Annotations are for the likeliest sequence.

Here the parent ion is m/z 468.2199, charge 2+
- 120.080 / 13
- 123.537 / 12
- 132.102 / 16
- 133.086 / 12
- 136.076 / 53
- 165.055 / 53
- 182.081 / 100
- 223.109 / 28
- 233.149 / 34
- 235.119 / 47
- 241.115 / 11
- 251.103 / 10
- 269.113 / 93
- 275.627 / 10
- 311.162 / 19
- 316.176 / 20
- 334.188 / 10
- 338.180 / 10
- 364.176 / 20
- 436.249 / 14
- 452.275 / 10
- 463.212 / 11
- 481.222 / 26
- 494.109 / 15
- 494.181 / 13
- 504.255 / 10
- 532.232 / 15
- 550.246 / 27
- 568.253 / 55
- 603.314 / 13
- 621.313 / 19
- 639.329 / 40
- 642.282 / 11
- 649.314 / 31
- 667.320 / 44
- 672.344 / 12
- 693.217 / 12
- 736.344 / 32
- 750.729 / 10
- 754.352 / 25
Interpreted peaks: y(1) (182.081), y(2) (269.113), b(2) (235.119), b(3) (334.188), b(4) (481.222), b(4)++ (241.115), b(5) (568.253), b(6) (667.320), b(7) (754.352), y(2)-H2O (251.103), b(3)-H2O (316.176), b(4)-H2O (463.212), b(5)-CH4SO (504.255), b(5)-H2O (550.246), b(5)-H2O++ (275.627), b(6)-H2O (649.314), b(7)-H2O (736.344), a(6) (639.329), imm Y (136.076)
Putative IDs:
- HPVM(ox)SVSY - secure
Molecular formula: C41H62N10O13S; Mass error: +3.6 ppm; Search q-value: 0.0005; From protein: Proton-activated chloride channel (PACC1, Q9H813); Protein positions: 98-105; Protein's organism: Homo sapiens; Order not shown by the fragments: H1-P2

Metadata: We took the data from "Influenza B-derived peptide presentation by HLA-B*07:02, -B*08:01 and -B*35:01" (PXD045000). The sample was prepared from Homo sapiens. The sample: strain: C1R.B*35:01; material: B-lymphoblastoid cells; genotype: transfected with HLA-B*35:01; treatment: uninfected; extract: HLA class I peptides immunopurified with W6/32 antibody; fraction: pool 4. Note that the peptides were measured with no protease digestion. Recorded on Q Exactive.